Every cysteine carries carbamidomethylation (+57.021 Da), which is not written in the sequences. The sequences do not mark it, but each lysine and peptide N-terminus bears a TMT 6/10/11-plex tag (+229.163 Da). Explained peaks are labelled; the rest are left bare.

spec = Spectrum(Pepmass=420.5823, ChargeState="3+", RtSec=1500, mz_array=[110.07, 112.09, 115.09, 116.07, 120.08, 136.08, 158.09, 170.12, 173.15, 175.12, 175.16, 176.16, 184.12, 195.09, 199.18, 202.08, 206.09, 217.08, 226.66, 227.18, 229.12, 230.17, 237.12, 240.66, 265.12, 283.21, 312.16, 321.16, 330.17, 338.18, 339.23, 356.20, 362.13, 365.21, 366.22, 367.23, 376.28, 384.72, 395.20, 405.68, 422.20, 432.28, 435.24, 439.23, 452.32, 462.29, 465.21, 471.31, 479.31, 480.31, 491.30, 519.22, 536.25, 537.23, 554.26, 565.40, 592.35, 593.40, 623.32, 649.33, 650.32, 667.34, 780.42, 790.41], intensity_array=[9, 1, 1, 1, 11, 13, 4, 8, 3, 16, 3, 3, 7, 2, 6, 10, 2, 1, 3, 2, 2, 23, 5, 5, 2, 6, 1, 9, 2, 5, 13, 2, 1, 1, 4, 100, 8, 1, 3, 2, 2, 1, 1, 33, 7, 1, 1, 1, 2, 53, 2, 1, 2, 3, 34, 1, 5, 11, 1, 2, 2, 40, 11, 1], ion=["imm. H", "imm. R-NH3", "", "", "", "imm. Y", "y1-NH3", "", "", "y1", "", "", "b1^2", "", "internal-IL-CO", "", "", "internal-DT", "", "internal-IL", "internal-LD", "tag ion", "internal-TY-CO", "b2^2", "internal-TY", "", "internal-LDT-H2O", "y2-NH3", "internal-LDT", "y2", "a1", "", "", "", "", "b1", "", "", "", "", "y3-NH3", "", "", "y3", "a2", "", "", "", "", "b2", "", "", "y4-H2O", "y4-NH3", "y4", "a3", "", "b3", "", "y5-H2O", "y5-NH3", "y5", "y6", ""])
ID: HILLDTYR (prob. 0.99)
PTMs: only the fixed ones
Monoisotopic mass: 1258.7237 Da
Explained intensity: 82%
Cleavages seen: 7 of 7
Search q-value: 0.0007
Measured neutral mass: 1258.725 Da
Specificity: one end was not made by the enzyme

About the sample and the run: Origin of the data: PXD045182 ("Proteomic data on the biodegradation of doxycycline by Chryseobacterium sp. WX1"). Origin (species): Chryseobacterium sp. P567. Recorded for this sample: strain: WX1; material: cells; time: 24 h; medium: doxycycline degradation medium. Enzymatic digestion was performed using trypsin. Instrument used: Orbitrap Exploris 480. Fragmentation used: HCD.